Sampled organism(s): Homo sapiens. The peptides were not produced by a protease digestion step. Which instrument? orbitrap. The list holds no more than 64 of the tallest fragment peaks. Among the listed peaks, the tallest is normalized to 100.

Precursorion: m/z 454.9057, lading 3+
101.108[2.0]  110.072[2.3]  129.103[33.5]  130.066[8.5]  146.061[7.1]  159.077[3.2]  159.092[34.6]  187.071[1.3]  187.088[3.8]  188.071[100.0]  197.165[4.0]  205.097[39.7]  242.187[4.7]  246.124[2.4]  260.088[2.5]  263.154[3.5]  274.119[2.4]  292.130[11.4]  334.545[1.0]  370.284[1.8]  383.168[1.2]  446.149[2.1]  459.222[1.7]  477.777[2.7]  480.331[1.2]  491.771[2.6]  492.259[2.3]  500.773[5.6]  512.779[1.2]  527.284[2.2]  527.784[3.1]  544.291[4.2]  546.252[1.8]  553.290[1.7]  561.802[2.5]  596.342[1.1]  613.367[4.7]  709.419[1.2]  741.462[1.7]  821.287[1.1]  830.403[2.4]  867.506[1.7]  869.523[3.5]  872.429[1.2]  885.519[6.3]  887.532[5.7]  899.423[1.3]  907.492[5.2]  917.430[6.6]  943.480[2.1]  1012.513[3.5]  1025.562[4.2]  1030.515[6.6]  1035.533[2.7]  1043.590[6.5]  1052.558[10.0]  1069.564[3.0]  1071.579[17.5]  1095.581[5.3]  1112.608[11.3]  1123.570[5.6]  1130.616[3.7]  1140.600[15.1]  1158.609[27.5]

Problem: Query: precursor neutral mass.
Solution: Computed: 1361.695 Da. Method: (m/z − 1.00728) × 3.

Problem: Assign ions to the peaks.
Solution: y1 +W = 205.097 | y2 +S = 292.130 | b2 +KL = 242.187 | b3 +K = 370.284 | b5 +QD = 613.367 | b6 +K = 741.462 | b8 +GS = 885.519 | b9(2+) +D = 500.773 | b10 +A = 1071.579 | b11 +S = 1158.609 | y1-18 = 187.088 | y2-18 = 274.119 | b4-18 = 480.331 | b5-17 = 596.342 | b8-18 = 867.506 | b9-18(2+) = 491.771 | b9-17(2+) = 492.259 | b10-18(2+) = 527.284 | b10-17(2+) = 527.784 | b11-18 = 1140.600 | a1 = 101.108 | a10 = 1043.590 | a11 = 1130.616 | GSD internal = 260.088 | imm(W) = 159.092

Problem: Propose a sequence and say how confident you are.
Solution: KLKQDKGSDASW (confidence 0.99)

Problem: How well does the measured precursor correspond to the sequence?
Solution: Theoretical m/z = 454.9053, thus error = +1.0 ppm.